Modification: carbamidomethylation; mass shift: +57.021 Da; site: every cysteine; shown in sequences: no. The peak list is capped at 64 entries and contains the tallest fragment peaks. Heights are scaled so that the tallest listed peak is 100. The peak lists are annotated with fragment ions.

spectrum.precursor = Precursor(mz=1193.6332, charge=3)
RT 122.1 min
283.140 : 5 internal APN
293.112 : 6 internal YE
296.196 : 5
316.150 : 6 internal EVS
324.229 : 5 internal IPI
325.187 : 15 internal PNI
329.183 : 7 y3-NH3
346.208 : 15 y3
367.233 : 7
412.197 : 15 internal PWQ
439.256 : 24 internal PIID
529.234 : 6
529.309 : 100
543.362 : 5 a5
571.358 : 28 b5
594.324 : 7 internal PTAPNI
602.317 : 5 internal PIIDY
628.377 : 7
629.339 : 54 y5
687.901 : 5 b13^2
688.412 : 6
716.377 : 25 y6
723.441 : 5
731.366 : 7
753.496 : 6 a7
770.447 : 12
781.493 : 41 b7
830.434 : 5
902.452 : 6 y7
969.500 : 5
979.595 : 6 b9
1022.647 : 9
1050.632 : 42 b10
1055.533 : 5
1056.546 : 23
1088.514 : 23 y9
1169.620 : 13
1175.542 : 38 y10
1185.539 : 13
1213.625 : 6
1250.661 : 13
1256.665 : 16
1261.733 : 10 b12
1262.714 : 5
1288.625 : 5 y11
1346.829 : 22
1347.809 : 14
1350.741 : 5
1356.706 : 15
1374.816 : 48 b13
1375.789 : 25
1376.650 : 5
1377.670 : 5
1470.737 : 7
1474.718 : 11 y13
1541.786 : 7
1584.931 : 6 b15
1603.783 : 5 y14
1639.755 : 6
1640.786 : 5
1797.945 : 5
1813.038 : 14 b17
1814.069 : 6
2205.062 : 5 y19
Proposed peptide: RITTVPLPTAPNIPIIDYEVSISGEWSPWQAK
Confidence: 99%
Modifications: none | Molecular formula: C166H256N40O48 | Calculated monoisotopic mass: 3577.8821 Da | Error: -1.2 ppm | Share of listed intensity explained: 56% | Bond coverage: 17 of 31 | Protein: Cytoplasmic dynein 1 heavy chain 1 (DYNC1H1, Q14204) | Location: 2520-2551 | Protein's organism: Homo sapiens | Observed mass: 3577.878 Da | Order taken from the database: R1-V5, P6-L7, P8-T9, P11-N12, P14-I15, I16-D17, V20-S21, G24-E25, P28-W29, Q30-K32

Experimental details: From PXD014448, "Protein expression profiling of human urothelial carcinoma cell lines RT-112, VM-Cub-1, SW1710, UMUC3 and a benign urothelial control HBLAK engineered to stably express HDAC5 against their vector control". The biological source of the sample is Homo sapiens. The sample: strain: UM-UC-3; material: cultured cells; genotype: empty vector control; health: urothelial carcinoma; medium: DMEM GlutaMAX with 10% fetal calf serum. Proteins were cut into peptides with trypsin. Instrument: Q Exactive; fragmentation: HCD.